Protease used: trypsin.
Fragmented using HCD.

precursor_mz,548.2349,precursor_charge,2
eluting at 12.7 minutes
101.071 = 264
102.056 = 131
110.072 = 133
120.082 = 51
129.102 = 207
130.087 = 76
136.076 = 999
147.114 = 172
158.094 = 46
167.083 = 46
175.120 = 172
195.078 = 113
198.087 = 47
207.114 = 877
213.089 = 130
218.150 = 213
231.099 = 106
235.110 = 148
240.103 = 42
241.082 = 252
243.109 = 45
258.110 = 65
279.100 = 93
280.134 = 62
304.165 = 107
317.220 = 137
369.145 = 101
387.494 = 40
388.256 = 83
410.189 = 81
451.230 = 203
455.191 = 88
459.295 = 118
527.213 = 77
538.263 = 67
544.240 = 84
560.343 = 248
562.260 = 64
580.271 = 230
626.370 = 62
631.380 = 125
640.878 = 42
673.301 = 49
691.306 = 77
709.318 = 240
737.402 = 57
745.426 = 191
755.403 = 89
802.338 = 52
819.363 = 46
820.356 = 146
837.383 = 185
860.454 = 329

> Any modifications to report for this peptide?
None to report.

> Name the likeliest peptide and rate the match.
EEQEEFER [99%]

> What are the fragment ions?
y1 at 175.120, y2 at 304.165, y3 at 451.230, y4 at 580.271, y5 at 709.318, y6 at 837.383, y1-NH3 at 158.094, y4-H2O at 562.260, y5-H2O at 691.306, y6-H2O at 819.363, y6-NH3 at 820.356, y6-H2O^2 at 410.189, b2-H2O at 241.082, b3-H2O at 369.145, a1 at 102.056, a2 at 231.099, imm. Q at 101.071, imm. F at 120.082